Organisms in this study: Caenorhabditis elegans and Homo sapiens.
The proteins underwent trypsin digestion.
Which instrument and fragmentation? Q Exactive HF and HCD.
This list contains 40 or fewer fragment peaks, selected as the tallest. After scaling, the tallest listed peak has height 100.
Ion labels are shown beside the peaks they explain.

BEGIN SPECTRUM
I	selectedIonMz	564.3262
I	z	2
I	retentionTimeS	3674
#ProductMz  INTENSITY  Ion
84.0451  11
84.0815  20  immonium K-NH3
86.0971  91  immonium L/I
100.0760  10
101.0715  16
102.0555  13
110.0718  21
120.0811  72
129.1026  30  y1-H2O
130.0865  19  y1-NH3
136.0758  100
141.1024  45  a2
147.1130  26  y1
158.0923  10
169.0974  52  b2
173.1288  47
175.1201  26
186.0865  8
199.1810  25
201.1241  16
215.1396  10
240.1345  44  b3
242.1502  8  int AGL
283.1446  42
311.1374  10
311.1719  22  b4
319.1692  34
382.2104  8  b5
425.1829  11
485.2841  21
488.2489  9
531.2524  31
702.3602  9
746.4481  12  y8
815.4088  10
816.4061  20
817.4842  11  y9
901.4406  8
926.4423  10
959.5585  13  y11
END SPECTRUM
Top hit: PAAAAGLSAVATK 85%; or none of these 15%
PTMs: none | Elemental formula: C49H86N14O16 | Calculated mass: 1126.6346 Da | Explained intensity: 40% | Backbone bonds with an ion: 5 of 12 | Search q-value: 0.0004 | From protein: Prion-like-(Q/N-rich)-domain-bearing protein (pqn-53, Q21793) | Taxon: Caenorhabditis elegans | Observed mass: 1126.638 Da